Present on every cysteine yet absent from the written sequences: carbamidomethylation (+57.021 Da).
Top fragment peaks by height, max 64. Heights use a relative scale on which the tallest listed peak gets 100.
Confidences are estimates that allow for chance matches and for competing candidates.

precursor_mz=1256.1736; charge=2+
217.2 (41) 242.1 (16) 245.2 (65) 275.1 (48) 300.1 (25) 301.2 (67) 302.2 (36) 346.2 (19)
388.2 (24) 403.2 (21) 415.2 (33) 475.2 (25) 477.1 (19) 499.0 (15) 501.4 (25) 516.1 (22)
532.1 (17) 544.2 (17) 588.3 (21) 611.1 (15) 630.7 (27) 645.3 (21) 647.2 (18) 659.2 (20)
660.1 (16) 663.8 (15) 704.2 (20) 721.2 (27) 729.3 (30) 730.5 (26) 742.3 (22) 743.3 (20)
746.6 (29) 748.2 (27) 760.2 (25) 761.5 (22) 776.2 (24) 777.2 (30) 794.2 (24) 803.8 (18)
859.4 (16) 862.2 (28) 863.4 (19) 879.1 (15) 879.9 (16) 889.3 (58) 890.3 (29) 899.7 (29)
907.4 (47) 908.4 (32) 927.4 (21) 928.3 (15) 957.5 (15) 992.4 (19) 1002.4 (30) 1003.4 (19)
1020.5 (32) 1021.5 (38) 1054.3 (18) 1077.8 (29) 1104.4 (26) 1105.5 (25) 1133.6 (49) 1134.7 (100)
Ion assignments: y2+ +KK 275.1, y3+ +L 388.2, y4+ +L 501.4, y6+ +VE 729.3, y10+ 1133.6, y13++ +PCT 746.6, b2+ +ML 245.2, b4+ +LG 415.2, b5+ +E 544.2, b6+ +D 659.2, b7+ +T 760.2, b8+ +F 907.4, b9+ +L 1020.5, b7-H2O+ 742.3, b8-H2O+ 889.3, b9-H2O+ 1002.4, a2+ 217.2, a5+ 516.1, a9+ 992.4, b8-H2O+ isotope 890.3, b8+ isotope 908.4, b9-H2O+ isotope 1003.4
Peptide call: MLLGEDTFLPCTPHGIVELLKK
Reliability: 99%
Runners-up: none in contention
Elemental formula: C114H187N27O32S2
Calculated mass: 2510.3277 Da
Protein match: Bifunctional protein FolD (folD, P54382)
Protein's organism: Bacillus subtilis

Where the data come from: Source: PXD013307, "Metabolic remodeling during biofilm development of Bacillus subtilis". Derived from Bacillus subtilis subsp. subtilis NCIB 3610 = ATCC 6051 = DSM 10. The sample: strain: NCIB 3610; material: pellicle biofilm cells; time: 28 h. Proteolysis: trypsin. The fragmentation method was HCD. Fragments were measured at unit resolution, so match them within 0.5 m/z.